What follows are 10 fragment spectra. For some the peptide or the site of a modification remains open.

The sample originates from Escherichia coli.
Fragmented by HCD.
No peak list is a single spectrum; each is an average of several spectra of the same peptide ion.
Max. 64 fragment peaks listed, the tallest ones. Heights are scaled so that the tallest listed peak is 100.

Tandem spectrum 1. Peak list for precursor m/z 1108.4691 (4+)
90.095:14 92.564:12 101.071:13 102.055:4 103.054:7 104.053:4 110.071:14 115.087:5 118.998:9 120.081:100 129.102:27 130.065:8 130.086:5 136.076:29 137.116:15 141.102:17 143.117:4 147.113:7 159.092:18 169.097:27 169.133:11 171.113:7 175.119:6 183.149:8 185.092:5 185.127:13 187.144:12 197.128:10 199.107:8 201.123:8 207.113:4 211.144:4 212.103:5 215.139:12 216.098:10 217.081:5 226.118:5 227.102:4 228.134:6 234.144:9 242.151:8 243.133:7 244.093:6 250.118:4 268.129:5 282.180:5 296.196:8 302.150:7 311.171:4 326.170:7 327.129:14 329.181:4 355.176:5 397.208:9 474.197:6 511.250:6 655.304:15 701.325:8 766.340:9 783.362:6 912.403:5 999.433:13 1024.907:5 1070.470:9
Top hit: AKDGEHQTVM(ox)MGWTGDN(deam)GDPDNFFATLFSCAASEQGSNYSK
How sure: low, 45%
Other contenders: AKDGEHQTVMM(ox)GWTGDN(deam)GDPDNFFATLFSCAASEQGSNYSK (very low, 35%); AKDGEHQTVM(ox)MGWTGDNGDPDN(deam)FFATLFSCAASEQGSNYSK (very low, 10%)
The fragments leave the site open.
What each peak is, assuming the first:
m/z 101.07: imm Q
m/z 102.06: imm E
m/z 104.05: imm M
m/z 110.07: imm H
m/z 120.08: imm F
m/z 129.10: y(1)-H2O
m/z 130.09: y(1)-NH3
m/z 136.08: imm Y
m/z 147.11: y(1)
m/z 159.09: imm W
m/z 199.11: y(3) 2+
m/z 234.14: y(2)
m/z 311.17: int QTV-H2O
m/z 327.13: int PDN
m/z 329.18: int QTV
m/z 397.21: y(3)
m/z 474.20: int PDNF
m/z 511.25: y(4)
m/z 655.30: y(6)
m/z 766.34: b(7)
m/z 783.36: y(7)
m/z 912.40: y(8)
m/z 999.43: y(9)
m/z 1070.47: y(10)

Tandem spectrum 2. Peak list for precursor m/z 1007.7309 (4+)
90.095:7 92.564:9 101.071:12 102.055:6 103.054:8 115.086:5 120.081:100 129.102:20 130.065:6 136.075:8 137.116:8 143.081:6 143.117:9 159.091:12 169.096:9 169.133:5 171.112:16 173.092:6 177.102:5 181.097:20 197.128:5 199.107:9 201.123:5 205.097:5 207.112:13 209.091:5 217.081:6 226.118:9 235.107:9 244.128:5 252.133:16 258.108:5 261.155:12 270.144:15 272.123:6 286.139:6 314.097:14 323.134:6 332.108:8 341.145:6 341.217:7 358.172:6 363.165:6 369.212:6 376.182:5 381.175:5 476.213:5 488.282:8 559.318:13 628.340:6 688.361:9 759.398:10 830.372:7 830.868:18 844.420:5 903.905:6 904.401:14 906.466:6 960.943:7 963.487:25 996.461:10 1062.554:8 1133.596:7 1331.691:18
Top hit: AADNKKPVN(deam)SWTCEDFLAVDESFQPTAVGFAEALNNK
How sure: moderate, 75%
Other contenders: AADN(deam)KKPVNSWTCEDFLAVDESFQPTAVGFAEALNNK (very low, 15%)
The fragments leave the site open.
What each peak is, assuming the first:
m/z 101.07: imm Q
m/z 102.06: imm E
m/z 115.09: a(2)
m/z 120.08: imm F
m/z 129.10: y(1)-H2O
m/z 143.08: b(2)
m/z 143.12: int AV-CO
m/z 159.09: imm W
m/z 169.13: int PV-CO
m/z 171.11: int AV
m/z 173.09: int TA
m/z 177.10: int GF-CO
m/z 181.10: int PT-H2O
m/z 197.13: int PV
m/z 199.11: int PT
m/z 205.10: int GF
m/z 207.11: int SF-CO
m/z 217.08: int ES
m/z 226.12: int QP
m/z 235.11: int SF
m/z 244.13: y(2)-NH3
m/z 252.13: int PTA-H2O
m/z 258.11: b(3)
m/z 261.16: y(2)
m/z 270.14: int PTA
m/z 272.12: int AEA
m/z 286.14: int AVD
m/z 314.10: int DES-H2O
m/z 332.11: int DES
m/z 358.17: y(3)-NH3
m/z 363.17: int SFQ
m/z 369.21: int PTAV
m/z 376.18: int DFL
m/z 488.28: y(4)
m/z 559.32: y(5)
m/z 628.34: b(6)
m/z 688.36: y(6)
m/z 759.40: y(7)
m/z 830.87: b(15) 2+
m/z 904.40: b(16) 2+
m/z 906.47: y(8)
m/z 960.94: b(17) 2+
m/z 963.49: y(9)
m/z 996.46: b(18) 2+
m/z 1062.55: y(10)
m/z 1133.60: y(11)
m/z 1331.69: y(13)

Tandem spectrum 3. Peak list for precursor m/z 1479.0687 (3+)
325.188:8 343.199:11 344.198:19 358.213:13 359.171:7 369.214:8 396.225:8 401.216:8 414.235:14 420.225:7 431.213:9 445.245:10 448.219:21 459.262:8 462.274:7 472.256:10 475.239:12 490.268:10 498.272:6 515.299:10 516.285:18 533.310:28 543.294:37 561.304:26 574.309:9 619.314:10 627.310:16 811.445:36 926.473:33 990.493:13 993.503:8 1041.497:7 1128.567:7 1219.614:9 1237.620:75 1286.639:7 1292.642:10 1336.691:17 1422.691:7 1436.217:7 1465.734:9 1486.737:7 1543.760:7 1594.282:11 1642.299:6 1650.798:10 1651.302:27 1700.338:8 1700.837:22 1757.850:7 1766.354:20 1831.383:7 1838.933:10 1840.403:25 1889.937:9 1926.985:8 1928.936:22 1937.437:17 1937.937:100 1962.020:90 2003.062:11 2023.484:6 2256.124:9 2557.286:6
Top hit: AFATGLPVFMVNTNTWQTSLSLQSFN(deam)LEVPVDDHERIEK
How sure: high, 90%
Formula: C199H304N50O63S
Bonds covered: 17 of 38
Residues whose order the peaks leave open: A1-G5, P7-F9, W16-Q17, T18-L20, S21-L27, P30-V31, H34-K39
What each peak is:
m/z 343.20: int ATGL
m/z 344.20: int PVF
m/z 369.21: int TGLP
m/z 420.23: a(5)
m/z 448.22: b(5)
m/z 475.24: int PVFM
m/z 533.31: a(6)
m/z 543.29: b(6)-H2O
m/z 561.30: b(6)
m/z 574.31: int PVFMV
m/z 619.31: y(10) 2+
m/z 811.45: y(6)
m/z 926.47: y(7)
m/z 1041.50: y(8)
m/z 1128.57: y(19) 2+
m/z 1219.61: y(10)-H2O
m/z 1237.62: y(10)
m/z 1336.69: y(11)
m/z 1436.22: y(24) 2+
m/z 1465.73: y(12)
m/z 1486.74: y(25) 2+
m/z 1543.76: y(26) 2+
m/z 1594.28: y(27) 2+
m/z 1642.30: y(28)-H2O 2+
m/z 1651.30: y(28) 2+
m/z 1700.84: y(29) 2+
m/z 1757.85: y(30)-NH3 2+
m/z 1766.35: y(30) 2+
m/z 1831.38: y(31)-NH3 2+
m/z 1928.94: y(33)-H2O 2+
m/z 1937.44: b(35)-NH3 2+
m/z 1937.94: y(33) 2+
m/z 2256.12: y(19)
m/z 2557.29: y(22)

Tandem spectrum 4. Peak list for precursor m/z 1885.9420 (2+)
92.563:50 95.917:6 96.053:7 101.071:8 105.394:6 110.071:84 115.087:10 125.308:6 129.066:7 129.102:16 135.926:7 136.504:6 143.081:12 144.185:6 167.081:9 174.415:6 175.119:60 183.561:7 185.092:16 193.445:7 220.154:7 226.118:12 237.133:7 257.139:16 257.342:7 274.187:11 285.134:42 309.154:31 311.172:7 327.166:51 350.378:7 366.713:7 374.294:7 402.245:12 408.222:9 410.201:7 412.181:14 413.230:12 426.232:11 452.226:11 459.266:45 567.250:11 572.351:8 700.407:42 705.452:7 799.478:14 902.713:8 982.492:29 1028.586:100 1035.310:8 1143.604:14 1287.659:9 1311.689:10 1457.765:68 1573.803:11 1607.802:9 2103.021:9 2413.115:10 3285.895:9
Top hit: AATTVN(deam)GGTVHFKGEVVNAACAVDAGSVDQTVQLGQVR
How sure: low, 55%
Other contenders: AATTVNGGTVHFKGEVVN(deam)AACAVDAGSVDQTVQLGQVR (very low, 30%)
The fragments leave the site open.
What each peak is, assuming the first:
m/z 101.07: imm Q
m/z 110.07: imm H
m/z 115.09: a(2)
m/z 129.07: int AG
m/z 143.08: b(2)
m/z 175.12: y(1)
m/z 226.12: b(3)-H2O
m/z 237.13: int VH
m/z 257.14: int HF-CO
m/z 274.19: y(2)
m/z 285.13: int HF
m/z 327.17: b(4)-H2O
m/z 402.25: y(3)
m/z 413.23: int HFK
m/z 426.23: b(5)-H2O
m/z 459.27: y(4)
m/z 572.35: y(5)
m/z 700.41: y(6)
m/z 799.48: y(7)
m/z 1028.59: y(9)
m/z 1143.60: y(10)
m/z 1311.69: y(12)-H2O
m/z 1457.77: y(14)

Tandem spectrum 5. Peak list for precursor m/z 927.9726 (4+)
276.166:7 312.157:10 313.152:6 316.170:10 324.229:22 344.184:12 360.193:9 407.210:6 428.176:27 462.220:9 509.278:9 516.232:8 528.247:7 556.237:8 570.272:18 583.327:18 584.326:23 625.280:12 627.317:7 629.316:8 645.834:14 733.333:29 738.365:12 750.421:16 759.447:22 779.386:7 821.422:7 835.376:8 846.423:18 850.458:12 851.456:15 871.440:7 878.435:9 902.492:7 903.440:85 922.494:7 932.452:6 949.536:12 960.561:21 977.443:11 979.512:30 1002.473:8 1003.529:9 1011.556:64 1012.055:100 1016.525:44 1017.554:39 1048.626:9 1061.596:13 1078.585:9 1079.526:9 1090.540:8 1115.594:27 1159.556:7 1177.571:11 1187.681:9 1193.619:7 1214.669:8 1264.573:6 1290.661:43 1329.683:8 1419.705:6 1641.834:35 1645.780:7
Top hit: ALMMSTN(deam)NILSPANGEPIIVPSQDVVLGLYYMTR
How sure: low, 45%
Other contenders: ALMMSTNN(deam)ILSPANGEPIIVPSQDVVLGLYYMTR (low, 40%)
The fragments leave the site open.
What each peak is, assuming the first:
m/z 276.17: y(2)
m/z 313.15: int PSQ
m/z 316.17: b(3)
m/z 324.23: int PII
m/z 407.21: y(3)
m/z 428.18: int PSQD
m/z 516.23: b(5)-H2O
m/z 570.27: y(4)
m/z 733.33: y(5)
m/z 821.42: y(14) 2+
m/z 846.42: y(6)
m/z 903.44: y(7)
m/z 977.44: b(9)
m/z 1016.53: y(8)
m/z 1090.54: b(10)
m/z 1115.59: y(9)
m/z 1159.56: b(11)-H2O
m/z 1177.57: b(11)
m/z 1214.67: y(10)
m/z 1329.68: y(11)
m/z 1641.83: y(14)
m/z 1645.78: b(16)

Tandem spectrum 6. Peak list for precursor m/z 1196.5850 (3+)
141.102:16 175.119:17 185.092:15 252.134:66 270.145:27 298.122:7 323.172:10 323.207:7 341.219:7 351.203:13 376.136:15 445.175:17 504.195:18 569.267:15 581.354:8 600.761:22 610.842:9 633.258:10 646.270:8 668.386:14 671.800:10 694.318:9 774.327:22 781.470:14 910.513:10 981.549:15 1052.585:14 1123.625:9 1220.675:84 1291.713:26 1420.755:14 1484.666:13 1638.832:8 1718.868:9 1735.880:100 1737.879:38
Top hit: AAPMM(ox)QQPAQSNAAAPATVPSMEAPAAAEISGHIVR
How sure: low, 45%
Other contenders: AAPM(ox)MQQPAQSNAAAPATVPSMEAPAAAEISGHIVR (low, 45%)
The fragments leave the site open.
What each peak is, assuming the first:
m/z 175.12: y(1)
m/z 185.09: int PS
m/z 252.13: int PAT-H2O
m/z 270.15: int PAT
m/z 376.14: int PMM(ox)
m/z 445.18: int PSME
m/z 504.20: int PMM(ox)Q
m/z 569.27: int PAQSNA
m/z 581.35: y(5)
m/z 610.84: y(12) 2+
m/z 646.27: b(6)
m/z 668.39: y(6)
m/z 774.33: b(7)
m/z 781.47: y(7)
m/z 910.51: y(8)
m/z 981.55: y(9)
m/z 1052.59: y(10)
m/z 1123.63: y(11)
m/z 1220.68: y(12)
m/z 1291.71: y(13)
m/z 1420.76: y(14)
m/z 1484.67: b(15)
m/z 1638.83: y(16)
m/z 1718.87: y(17)-NH3
m/z 1735.88: y(17)

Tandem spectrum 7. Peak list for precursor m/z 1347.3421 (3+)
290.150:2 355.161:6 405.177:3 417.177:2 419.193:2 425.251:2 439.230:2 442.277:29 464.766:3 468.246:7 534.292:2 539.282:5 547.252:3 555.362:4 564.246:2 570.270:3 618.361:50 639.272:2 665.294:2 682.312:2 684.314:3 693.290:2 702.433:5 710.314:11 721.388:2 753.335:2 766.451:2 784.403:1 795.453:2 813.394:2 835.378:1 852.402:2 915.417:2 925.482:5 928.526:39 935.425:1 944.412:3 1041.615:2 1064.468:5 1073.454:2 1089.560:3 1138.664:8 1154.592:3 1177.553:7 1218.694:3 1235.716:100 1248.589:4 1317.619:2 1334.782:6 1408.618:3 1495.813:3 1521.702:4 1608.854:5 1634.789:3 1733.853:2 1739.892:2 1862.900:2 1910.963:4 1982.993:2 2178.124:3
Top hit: AAFEQYPQEIAC(cam)IIVEPVAGNMNC(cam)VPPLPEFLPGLR
How sure: very high, 99%
Formula: C183H283N45O52S3
Bonds covered: 24 of 35
Residues whose order the peaks leave open: A1-F3, P7-Q8, P17-A19, G20-N21, N23-C24, P29-E30, P33-R36
What each peak is:
m/z 290.15: b(3)
m/z 355.16: int PQE
m/z 405.18: int FEQ
m/z 419.19: b(4)
m/z 425.25: y(4)-NH3
m/z 439.23: int PVAGN
m/z 442.28: y(4)
m/z 464.77: y(8) 2+
m/z 468.25: int PQEI
m/z 534.29: int PPLPE
m/z 539.28: int PQEIA
m/z 547.25: b(5)
m/z 555.36: y(5)
m/z 570.27: int PVAGNM
m/z 618.36: y(11) 2+
m/z 682.31: a(6)
m/z 693.29: b(6)-NH3
m/z 702.43: y(6)
m/z 710.31: b(6)
m/z 928.53: y(8)
m/z 935.43: b(8)
m/z 1041.62: y(9)
m/z 1064.47: b(9)
m/z 1089.56: y(20) 2+
m/z 1138.66: y(10)
m/z 1177.55: b(10)
m/z 1218.69: y(11)-NH3
m/z 1235.72: y(11)
m/z 1248.59: b(11)
m/z 1334.78: y(12)
m/z 1408.62: b(12)
m/z 1521.70: b(13)
m/z 1608.85: y(14)
m/z 1634.79: b(14)
m/z 1733.85: b(15)
m/z 1739.89: y(15)
m/z 1862.90: b(16)
m/z 1910.96: y(17)
m/z 2178.12: y(20)

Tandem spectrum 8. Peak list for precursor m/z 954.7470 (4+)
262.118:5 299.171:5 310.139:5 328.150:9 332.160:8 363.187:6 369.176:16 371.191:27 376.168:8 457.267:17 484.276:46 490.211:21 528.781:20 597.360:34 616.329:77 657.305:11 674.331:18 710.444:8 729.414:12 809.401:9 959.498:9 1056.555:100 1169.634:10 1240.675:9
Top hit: AIIDAILN(deam)GSLDNAETFTLPMFNLAIPTELPGVDTK
How sure: low, 60%
Other contenders: AIIDAILNGSLDN(deam)AETFTLPMFNLAIPTELPGVDTK (very low, 15%); AIIDAILNGSLDNAETFTLPMFN(deam)LAIPTELPGVDTK (very low, 10%)
The fragments leave the site open.
What each peak is, assuming the first:
m/z 262.12: int FN
m/z 299.17: int NLA
m/z 310.14: int PTE-H2O
m/z 328.15: int PTE
m/z 363.19: y(3)
m/z 369.18: int PGVD
m/z 376.17: int PMF
m/z 484.28: b(5)
m/z 490.21: int PMFN
m/z 528.78: y(10) 2+
m/z 597.36: b(6)
m/z 616.33: y(6)
m/z 674.33: int PMFNLA
m/z 710.44: b(7)
m/z 729.41: y(7)
m/z 959.50: y(9)
m/z 1056.56: y(10)
m/z 1169.63: y(11)
m/z 1240.68: y(12)

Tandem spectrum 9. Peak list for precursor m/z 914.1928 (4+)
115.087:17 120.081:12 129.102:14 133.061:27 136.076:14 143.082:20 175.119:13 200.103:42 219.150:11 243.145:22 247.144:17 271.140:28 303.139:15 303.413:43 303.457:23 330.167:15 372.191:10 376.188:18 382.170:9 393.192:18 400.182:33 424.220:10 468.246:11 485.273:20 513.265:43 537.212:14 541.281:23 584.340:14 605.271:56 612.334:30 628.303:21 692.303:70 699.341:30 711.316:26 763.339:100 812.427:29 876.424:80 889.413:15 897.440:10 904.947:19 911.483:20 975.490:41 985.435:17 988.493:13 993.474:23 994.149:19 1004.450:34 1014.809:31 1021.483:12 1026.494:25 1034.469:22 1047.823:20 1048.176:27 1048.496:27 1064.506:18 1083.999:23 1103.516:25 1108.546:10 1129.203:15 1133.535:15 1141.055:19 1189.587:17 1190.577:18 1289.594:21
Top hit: AAGAELVGM(ox)EDLAEQIKKGEM(ox)NFDVVIASPDAM(ox)R
How sure: high, 90%
Formula: C154H253N41O55S3
Bonds covered: 14 of 33
Residues whose order the peaks leave open: G8-F23, D24-V25, P30-D31, A32-M33
What each peak is:
m/z 115.09: a(2)
m/z 120.08: imm F
m/z 143.08: b(2)
m/z 175.12: y(1)
m/z 200.10: b(3)
m/z 243.15: a(4)
m/z 271.14: b(4)
m/z 303.14: y(5) 2+
m/z 372.19: a(5)
m/z 382.17: y(7) 2+
m/z 393.19: y(3)
m/z 400.18: b(5)
m/z 485.27: a(6)
m/z 513.27: b(6)
m/z 584.34: a(7)
m/z 605.27: y(5)
m/z 612.33: b(7)
m/z 628.30: y(6)-CH4SO
m/z 692.30: y(6)
m/z 699.34: y(7)-CH4SO
m/z 763.34: y(7)
m/z 812.43: y(8)-CH4SO
m/z 876.42: y(8)
m/z 911.48: y(9)-CH4SO
m/z 975.49: y(9)
m/z 1014.81: y(27) 3+
m/z 1189.59: y(11)
m/z 1190.58: y(11) M+1

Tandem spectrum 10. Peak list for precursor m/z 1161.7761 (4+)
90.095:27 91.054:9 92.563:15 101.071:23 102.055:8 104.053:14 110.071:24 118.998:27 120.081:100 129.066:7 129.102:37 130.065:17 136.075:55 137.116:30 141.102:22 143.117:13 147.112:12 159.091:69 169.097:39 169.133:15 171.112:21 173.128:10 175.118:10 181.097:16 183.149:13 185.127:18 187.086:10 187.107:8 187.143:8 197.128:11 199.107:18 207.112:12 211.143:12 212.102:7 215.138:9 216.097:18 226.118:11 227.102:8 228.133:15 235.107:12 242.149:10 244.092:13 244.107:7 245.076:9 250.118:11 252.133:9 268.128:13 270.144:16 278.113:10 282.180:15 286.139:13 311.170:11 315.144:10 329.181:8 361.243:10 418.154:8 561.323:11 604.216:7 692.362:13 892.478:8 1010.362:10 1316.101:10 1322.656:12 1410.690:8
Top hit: AGWCADYNEPTSFLNTMLSNSSMNTAHYKSPAFDSIMAETLK
How sure: high, 90%
Formula: C202H303N51O67S4
Bonds covered: 11 of 41
Residues whose order the peaks leave open: A1-G2, A5-D6, Y7-E9, P10-S30, P31-D34, S35-I36, A38-E39, T40-L41
What each peak is:
m/z 101.07: a(2)
m/z 102.06: imm E
m/z 104.05: imm M
m/z 110.07: imm H
m/z 120.08: imm F
m/z 129.07: b(2)
m/z 129.10: y(1)-H2O
m/z 136.08: imm Y
m/z 147.11: y(1)
m/z 159.09: imm W
m/z 268.13: int PTS-H2O
m/z 286.14: int PTS
m/z 311.17: int LNT-H2O
m/z 315.14: b(3)
m/z 329.18: int LNT
m/z 361.24: y(3)
m/z 418.15: b(4)
m/z 561.32: y(5)
m/z 604.22: b(6)
m/z 692.36: y(6)
m/z 892.48: y(8)
m/z 1010.36: b(9)
m/z 1322.66: y(12)